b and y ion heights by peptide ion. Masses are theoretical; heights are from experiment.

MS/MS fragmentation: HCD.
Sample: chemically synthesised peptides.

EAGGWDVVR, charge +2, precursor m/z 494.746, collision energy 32
175.119=22 y_1
201.087=7 b_2
258.108=1 b_3
274.187=22 y_2
315.130=1 b_4
337.685=6 y_5++
366.195=1 y_6++
373.256=34 y_3
394.706=1 y_7++
430.225=1 y_8++
488.283=100 y_4
501.209=1 b_5
674.362=26 y_5
731.383=13 y_6
788.405=55 y_7
859.442=6 y_8

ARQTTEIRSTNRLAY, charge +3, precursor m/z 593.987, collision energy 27
182.081=14 y_1
228.146=4 b_2
253.118=5 y_2
344.175=1 b_6++
356.204=2 b_3
400.717=1 b_7++
457.252=2 b_4
478.767=5 b_8++
490.767=1 y_8++
522.303=2 y_4
547.309=100 y_9++
558.299=3 b_5
572.807=2 b_10++
611.831=1 y_10++
629.829=2 b_11++
636.346=2 y_5
662.354=2 y_11++
687.342=36 b_6
712.878=5 y_12++
737.394=2 y_6
776.908=11 y_13++
800.426=2 b_7
824.426=5 y_7

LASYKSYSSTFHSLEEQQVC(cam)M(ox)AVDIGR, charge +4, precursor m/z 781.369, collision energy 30
175.119=16 y_1
185.128=18 b_2
232.140=24 y_2
272.160=9 b_3
345.224=45 y_3
435.224=5 b_4
460.251=54 y_4
469.215=42 y_8++
518.749=4 y_9++
559.320=47 y_5
563.319=4 b_5
610.956=3 b_16+++
630.357=72 y_6
650.351=5 b_6
653.643=8 b_17+++
686.830=11 b_12++
696.329=9 b_18+++
729.352=4 b_19+++
730.346=12 b_13++
777.392=52 y_7
786.888=10 b_14++
813.414=8 b_7
851.410=45 b_15++
888.409=9 b_23+++
900.446=9 b_8
915.931=62 b_16++
937.423=100 y_8
964.446=5 b_25+++
979.960=51 b_17++
987.478=12 b_9
1036.491=31 y_9
1043.990=52 b_18++
1093.524=18 b_19++

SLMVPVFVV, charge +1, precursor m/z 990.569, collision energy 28
201.123=24 b_2
332.164=50 b_3
364.223=12 y_3
431.232=23 b_4
528.285=13 b_5
560.344=100 y_5
659.413=8 y_6
774.422=14 b_7

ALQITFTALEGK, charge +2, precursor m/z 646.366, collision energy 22
147.113=11 y_1
185.128=37 b_2
204.134=17 y_2
313.187=100 b_3
426.271=32 b_4
517.298=13 y_5
527.319=21 b_5
554.306=72 y_10++
618.346=36 y_6
765.414=66 y_7
846.472=11 b_8
866.462=93 y_8
979.546=70 y_9
1107.604=27 y_10

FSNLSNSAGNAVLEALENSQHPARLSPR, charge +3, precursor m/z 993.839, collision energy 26
175.119=18 y_1
235.108=14 b_2
349.151=65 b_3
462.235=35 b_4
549.267=19 b_5
750.342=8 b_7
788.421=15 y_14++
821.379=8 b_8
852.942=9 y_15++
909.484=22 y_16++
1080.069=60 y_20++
1115.588=47 y_21++
1159.104=46 y_22++
1216.125=51 y_23++
1259.641=100 y_24++

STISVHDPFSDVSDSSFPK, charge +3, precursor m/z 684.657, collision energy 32
147.113=17 y_1
189.087=27 b_2
244.166=68 y_2
389.203=4 b_4
391.234=11 y_3
419.209=3 b_8++
478.266=5 y_4
536.259=4 b_10++
565.298=25 y_5
593.772=7 b_11++
625.330=8 b_6
680.325=27 y_6
740.357=26 b_7
767.357=100 y_7
782.849=10 y_14++
837.410=8 b_8
866.425=23 y_8
875.900=9 y_16++
932.442=11 y_17++
981.452=15 y_9
984.479=11 b_9
1068.484=25 y_10
1186.537=32 b_11
1312.606=19 y_12
1427.633=4 y_13

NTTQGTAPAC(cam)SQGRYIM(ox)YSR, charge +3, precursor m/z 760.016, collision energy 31
175.119=5 y_1
216.098=41 b_2
317.146=3 b_3
572.250=2 y_4
674.310=2 b_7
718.824=2 y_11++
754.343=5 y_12++
771.363=41 b_8
802.869=78 y_13++
838.388=35 y_14++
888.911=27 y_15++
917.422=100 y_16++
981.451=44 y_17++
1031.975=37 y_18++
1061.520=3 y_8

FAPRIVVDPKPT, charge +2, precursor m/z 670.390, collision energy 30
120.066=1 y_1
217.118=80 y_2
219.113=2 b_2
345.213=2 y_3
442.266=37 y_4
449.761=1 b_8++
472.267=1 b_4
498.287=1 b_9++
557.293=1 y_5
561.338=1 y_10++
562.335=2 b_10++
585.351=1 b_5
596.856=1 y_11++
610.861=5 b_11++
684.419=2 b_6
783.488=6 b_7
898.515=100 b_8
995.567=3 b_9
1123.662=21 b_10